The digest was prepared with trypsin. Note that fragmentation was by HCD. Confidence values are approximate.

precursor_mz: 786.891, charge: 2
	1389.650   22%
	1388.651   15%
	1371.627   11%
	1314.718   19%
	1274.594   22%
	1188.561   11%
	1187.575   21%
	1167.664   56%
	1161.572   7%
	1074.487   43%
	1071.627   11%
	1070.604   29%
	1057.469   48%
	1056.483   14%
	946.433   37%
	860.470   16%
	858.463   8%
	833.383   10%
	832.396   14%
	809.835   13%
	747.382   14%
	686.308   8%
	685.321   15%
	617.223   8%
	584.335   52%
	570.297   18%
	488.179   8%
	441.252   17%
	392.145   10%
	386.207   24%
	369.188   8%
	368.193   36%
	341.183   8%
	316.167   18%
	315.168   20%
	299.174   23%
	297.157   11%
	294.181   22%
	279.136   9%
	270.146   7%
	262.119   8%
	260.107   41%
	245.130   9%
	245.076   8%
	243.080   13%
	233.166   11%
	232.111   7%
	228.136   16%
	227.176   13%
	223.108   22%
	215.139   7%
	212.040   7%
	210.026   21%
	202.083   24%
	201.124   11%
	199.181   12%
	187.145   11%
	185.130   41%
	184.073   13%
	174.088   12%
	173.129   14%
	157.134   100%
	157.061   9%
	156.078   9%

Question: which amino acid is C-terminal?
The residue is lysine (K).

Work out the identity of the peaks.
294.181 → y2 +FK
441.252 → y3 +F
570.297 → y4 +E
685.321 → y5 +D
832.396 → y6 +F
946.433 → y7 +N
1074.487 → y8 +Q
1187.575 → y9 +I
1274.594 → y10 +S
1388.651 → y11 +N
185.130 → b2 +AI
299.174 → b3 +N
386.207 → b4 +S
1056.483 → y8-H2O
1057.469 → y8-NH3
1371.627 → y11-NH3
686.308 → y11-NH3^2+
368.193 → b4-H2O
157.134 → a2
173.129 → internal SI-CO
174.088 → internal NS-CO
184.073 → internal NS-H2O
201.124 → internal SI
202.083 → internal NS
228.136 → internal IN
245.076 → internal DE
262.119 → internal NF
297.157 → internal INS-H2O
315.168 → internal INS
392.145 → internal FDE
1389.650 → y11 isotope

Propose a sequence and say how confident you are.
AINSIQNFDEFFK (confidence 0.99)